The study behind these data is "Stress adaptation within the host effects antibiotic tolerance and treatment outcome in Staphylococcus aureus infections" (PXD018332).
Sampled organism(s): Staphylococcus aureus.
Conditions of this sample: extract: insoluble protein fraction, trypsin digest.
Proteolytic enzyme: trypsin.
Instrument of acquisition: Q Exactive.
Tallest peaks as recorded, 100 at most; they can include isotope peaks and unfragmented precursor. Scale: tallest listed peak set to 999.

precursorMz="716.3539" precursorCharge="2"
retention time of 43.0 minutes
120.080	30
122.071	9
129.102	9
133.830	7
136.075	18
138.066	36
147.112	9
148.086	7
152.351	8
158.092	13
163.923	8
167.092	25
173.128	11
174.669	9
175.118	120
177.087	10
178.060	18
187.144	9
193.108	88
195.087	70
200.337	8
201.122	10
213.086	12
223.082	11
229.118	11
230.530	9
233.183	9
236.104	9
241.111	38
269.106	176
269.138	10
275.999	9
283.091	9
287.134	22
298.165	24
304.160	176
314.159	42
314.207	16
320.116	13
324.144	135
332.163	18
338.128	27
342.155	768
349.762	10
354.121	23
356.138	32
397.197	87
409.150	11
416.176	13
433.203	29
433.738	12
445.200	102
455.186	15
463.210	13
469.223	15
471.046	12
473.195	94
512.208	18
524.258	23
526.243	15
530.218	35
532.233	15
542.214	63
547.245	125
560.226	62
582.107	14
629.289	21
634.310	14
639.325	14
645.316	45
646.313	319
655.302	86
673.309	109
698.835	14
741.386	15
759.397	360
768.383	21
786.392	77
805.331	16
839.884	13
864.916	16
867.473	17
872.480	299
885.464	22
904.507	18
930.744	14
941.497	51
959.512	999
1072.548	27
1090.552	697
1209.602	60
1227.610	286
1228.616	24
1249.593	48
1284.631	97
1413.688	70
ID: FGHMSLIVNEER (99%)
Elemental formula: C62H98N18O19S
Precursor mass error: -3.1 ppm
Share of listed intensity explained: 87%
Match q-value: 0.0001
Species: Staphylococcus aureus
Order not fixed by the main ion series: none
Matched peaks: [(120.080, "Imm-F"), (158.092, "y1-NH3"), (167.092, "int GH-CO"), (173.128, "int SL-CO"), (175.118, "y1"), (195.087, "int GH"), (201.122, "int SL"), (241.111, "int HM-CO"), (269.106, "int HM"), (287.134, "y2-NH3"), (304.160, "y2"), (314.159, "a3"), (314.207, "int SLI"), (324.144, "b3-H2O"), (332.163, "int MSL"), (338.128, "int HMS-H2O"), (342.155, "b3"), (356.138, "int HMS"), (416.176, "y3-NH3"), (433.203, "y3"), (445.200, "a4"), (455.186, "b4-H2O"), (469.223, "int HMSL"), (473.195, "b4"), (530.218, "y4-NH3"), (532.233, "a5"), (542.214, "b5-H2O"), (547.245, "y4"), (560.226, "b5"), (634.310, "y11-NH3++"), (645.316, "a6"), (646.313, "y5"), (655.302, "b6-H2O"), (673.309, "b6"), (741.386, "y6-H2O"), (759.397, "y6"), (768.383, "b7-H2O"), (786.392, "b7"), (872.480, "y7"), (885.464, "b8"), (941.497, "y8-H2O"), (959.512, "y8"), (1072.548, "y9-H2O"), (1090.552, "y9"), (1209.602, "y10-H2O"), (1227.610, "y10"), (1228.616, "y10 iso1"), (1284.631, "y11")]